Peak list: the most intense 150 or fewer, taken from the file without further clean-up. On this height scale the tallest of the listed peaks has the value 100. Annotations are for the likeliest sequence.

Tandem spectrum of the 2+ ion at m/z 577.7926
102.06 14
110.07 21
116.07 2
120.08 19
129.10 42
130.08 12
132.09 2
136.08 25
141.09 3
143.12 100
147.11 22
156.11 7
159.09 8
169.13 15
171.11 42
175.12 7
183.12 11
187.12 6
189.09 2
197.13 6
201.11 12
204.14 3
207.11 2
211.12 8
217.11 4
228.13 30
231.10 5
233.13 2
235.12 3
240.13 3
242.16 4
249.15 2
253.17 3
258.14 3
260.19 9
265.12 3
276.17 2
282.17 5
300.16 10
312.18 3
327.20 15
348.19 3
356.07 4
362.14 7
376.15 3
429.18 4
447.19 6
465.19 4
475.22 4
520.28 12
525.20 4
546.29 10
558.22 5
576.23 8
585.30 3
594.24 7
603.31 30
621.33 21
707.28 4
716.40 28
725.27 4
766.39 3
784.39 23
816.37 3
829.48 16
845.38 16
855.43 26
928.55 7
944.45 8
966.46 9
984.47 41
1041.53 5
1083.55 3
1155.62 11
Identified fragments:
147.11,y1 +K
260.19,y2 +I
520.28,y4 +EM
621.33,y5 +T
784.39,y6 +Y
855.43,y7 +A
984.47,y8 +E
1083.55,y9 +V
171.11,b2 +AV
300.16,b3 +E
603.31,y5-H2O
766.39,y6-H2O
966.46,y8-H2O
143.12,a2
231.10,int(TE)
265.12,int(YT)
362.14,int(TEM)
475.22,int(TEMI)
525.20,int(YTEM)
102.06,Imm-E
136.08,Imm-Y
Match: AVEAYTEMIK [99%]
Chemical formula: C51H83N11O17S
Mass error: +1.5 ppm
Share of listed intensity explained: 49%
Cleavages seen: 8 of 9
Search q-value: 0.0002
Precursor neutral mass: 1153.571 Da
Order taken from the database: E7-M8

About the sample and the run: The protease here was trypsin.